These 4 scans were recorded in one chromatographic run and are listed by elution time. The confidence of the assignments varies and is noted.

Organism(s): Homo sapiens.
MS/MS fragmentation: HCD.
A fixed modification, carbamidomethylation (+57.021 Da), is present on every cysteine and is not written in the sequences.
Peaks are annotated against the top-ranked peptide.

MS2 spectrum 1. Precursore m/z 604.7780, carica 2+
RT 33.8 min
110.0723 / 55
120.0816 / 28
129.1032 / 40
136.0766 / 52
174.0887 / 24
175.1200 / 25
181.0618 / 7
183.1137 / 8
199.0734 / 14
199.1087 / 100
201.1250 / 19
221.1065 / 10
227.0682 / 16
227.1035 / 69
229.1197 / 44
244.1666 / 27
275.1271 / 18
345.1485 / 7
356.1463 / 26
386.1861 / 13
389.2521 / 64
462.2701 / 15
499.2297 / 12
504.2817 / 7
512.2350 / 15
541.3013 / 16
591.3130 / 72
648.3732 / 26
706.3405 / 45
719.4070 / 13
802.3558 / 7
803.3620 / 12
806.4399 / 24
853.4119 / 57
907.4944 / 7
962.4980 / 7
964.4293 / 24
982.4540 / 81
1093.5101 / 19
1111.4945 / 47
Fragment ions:
- 199.1087: a2
- 982.4540: y8
- 591.3130: y5
- 227.1035: b2
- 389.2521: y3
- 853.4119: y7
- 1111.4945: y9
- 706.3405: y6
- 120.0816: immonium F
- 356.1463: b3
- 175.1200: y1
- 504.2817: y4
Likeliest peptide: PEEFDSDTLR, 0.99
Neutral mass: 1207.541 Da

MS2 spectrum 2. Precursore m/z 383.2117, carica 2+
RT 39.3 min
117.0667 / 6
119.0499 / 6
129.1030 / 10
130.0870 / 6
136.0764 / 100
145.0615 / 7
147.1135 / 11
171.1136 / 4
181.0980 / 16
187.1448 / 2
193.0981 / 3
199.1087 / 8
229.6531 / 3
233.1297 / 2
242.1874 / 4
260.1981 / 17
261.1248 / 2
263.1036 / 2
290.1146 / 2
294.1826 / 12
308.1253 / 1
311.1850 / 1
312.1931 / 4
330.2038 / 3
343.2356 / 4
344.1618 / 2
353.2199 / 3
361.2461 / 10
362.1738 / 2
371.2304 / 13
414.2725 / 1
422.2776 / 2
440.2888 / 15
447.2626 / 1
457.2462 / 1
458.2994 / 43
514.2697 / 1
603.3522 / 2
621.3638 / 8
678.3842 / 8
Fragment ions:
- 136.0764: immonium Y
- 458.2994: y4
- 260.1981: y2
- 181.0980: int PT-H2O
- 440.2888: y4-H2O
- 294.1826: int PTI-H2O
- 147.1135: y1
- 361.2461: y3
- 129.1030: y1-H2O
- 678.3842: y6
- 621.3638: y5
- 199.1087: int PT
- 145.0615: b2
- 117.0667: a2
- 130.0870: y1-NH3
- 312.1931: int PTI
- 242.1874: y2-H2O
- 343.2356: y3-H2O
- 171.1136: int PT-CO
- 229.6531: y4++
- 603.3522: y5-H2O
- 344.1618: int YPT-H2O
- 290.1146: b3-H2O
- 233.1297: int YP-CO
- 362.1738: int YPT
- 261.1248: int YP
- 308.1253: b3
- 311.1850: y5++
Likeliest peptide: SGYPTIK, 0.50; else SGYPTLK, 0.50
Leucine and isoleucine cannot be told apart here.
Neutral mass: 764.409 Da

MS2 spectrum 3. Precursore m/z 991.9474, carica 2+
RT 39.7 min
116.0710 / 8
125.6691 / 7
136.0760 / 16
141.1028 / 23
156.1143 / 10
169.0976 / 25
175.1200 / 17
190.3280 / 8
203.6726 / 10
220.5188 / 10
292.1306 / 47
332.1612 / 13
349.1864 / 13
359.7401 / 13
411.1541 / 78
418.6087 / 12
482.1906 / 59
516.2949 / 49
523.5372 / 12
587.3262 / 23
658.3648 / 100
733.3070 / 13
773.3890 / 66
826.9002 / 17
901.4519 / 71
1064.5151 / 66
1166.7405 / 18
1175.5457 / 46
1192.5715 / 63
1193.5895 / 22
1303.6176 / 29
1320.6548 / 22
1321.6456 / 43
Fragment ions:
- 658.3648: y6
- 411.1541: b4-H2O
- 901.4519: y8
- 773.3890: y7
- 1064.5151: y9
- 1192.5715: y10
- 482.1906: b5-H2O
- 516.2949: y4
- 292.1306: int YQ
- 1175.5457: y10-NH3
- 1303.6176: y11-NH3
- 169.0976: int PA
- 587.3262: y5
- 141.1028: int PA-CO
- 1320.6548: y11
- 175.1200: y1
- 136.0760: immonium Y
- 332.1612: int PAY
Likeliest peptide: ESDPAYQQYQDAANNLR, 0.99
Neutral mass: 1981.880 Da

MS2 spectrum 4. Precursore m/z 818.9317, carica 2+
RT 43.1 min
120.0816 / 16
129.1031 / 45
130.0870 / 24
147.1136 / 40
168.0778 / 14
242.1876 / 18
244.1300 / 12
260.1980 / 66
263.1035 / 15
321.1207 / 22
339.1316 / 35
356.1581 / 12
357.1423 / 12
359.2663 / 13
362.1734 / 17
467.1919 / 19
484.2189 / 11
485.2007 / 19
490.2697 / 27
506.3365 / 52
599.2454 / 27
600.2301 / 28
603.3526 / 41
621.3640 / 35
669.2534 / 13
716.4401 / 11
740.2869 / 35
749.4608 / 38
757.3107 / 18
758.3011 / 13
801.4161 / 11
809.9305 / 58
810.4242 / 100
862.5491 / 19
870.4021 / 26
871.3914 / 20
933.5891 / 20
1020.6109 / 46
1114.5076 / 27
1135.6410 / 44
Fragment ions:
- 810.4242: precursor-NH3++
- 260.1980: y2
- 809.9305: precursor-H2O++
- 506.3365: y4
- 1020.6109: y9
- 129.1031: y1-H2O
- 1135.6410: y10
- 603.3526: y5-H2O
- 147.1136: y1
- 749.4608: y6
- 621.3640: y5
- 600.2301: b6-NH3
- 599.2454: b6-H2O
- 1114.5076: b11-NH3
- 490.2697: int KDFV
- 870.4021: b9-H2O
- 130.0870: y1-NH3
- 871.3914: b9-NH3
- 933.5891: y8
- 862.5491: y7
- 485.2007: b5-NH3
- 242.1876: y2-H2O
- 757.3107: b8-H2O
- 362.1734: int DFV
- 120.0816: immonium F
- 263.1035: int DF
- 168.0778: b2-H2O
- 359.2663: y3
- 758.3011: b8-NH3
- 357.1423: b4-NH3
- 356.1581: b4-H2O
- 244.1300: int KD
- 484.2189: b5-H2O
Likeliest peptide: QGSTQDSAIKDFVLK, 0.99
Neutral mass: 1635.849 Da